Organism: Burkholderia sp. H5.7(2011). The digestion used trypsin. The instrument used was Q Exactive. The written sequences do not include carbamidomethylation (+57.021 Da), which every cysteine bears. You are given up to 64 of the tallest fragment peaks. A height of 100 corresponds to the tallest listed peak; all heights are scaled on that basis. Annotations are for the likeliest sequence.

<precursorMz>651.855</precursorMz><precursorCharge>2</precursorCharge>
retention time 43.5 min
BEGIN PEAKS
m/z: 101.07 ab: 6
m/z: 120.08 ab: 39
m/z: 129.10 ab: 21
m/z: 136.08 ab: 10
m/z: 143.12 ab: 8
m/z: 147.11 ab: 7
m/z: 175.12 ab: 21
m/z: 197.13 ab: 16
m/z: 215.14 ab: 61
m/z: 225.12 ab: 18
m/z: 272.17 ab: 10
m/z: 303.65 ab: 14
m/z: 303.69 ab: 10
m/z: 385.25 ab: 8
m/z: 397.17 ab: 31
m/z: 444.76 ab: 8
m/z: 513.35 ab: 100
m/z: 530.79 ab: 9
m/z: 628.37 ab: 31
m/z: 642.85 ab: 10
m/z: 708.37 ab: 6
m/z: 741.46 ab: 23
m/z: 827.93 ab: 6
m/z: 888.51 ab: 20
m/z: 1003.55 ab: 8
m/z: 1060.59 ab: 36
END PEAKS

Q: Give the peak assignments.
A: Imm-F 120.08, y1-18 129.10, y1 147.11, a2 215.14, b2-18 225.12, b4-18 397.17, y7(2+) 444.76, y4 513.35, y9(2+) 530.79, y5 628.37, prec-18(2+) 642.85, y6 741.46, y8 1003.55

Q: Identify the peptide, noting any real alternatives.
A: ELGDFLDPIRK
Confidence in the match: confident, 99%

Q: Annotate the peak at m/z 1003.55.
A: Assignment for m/z 1003.55: y8, i.e. the last 8 residues (DFLDPIRK), charge 1+.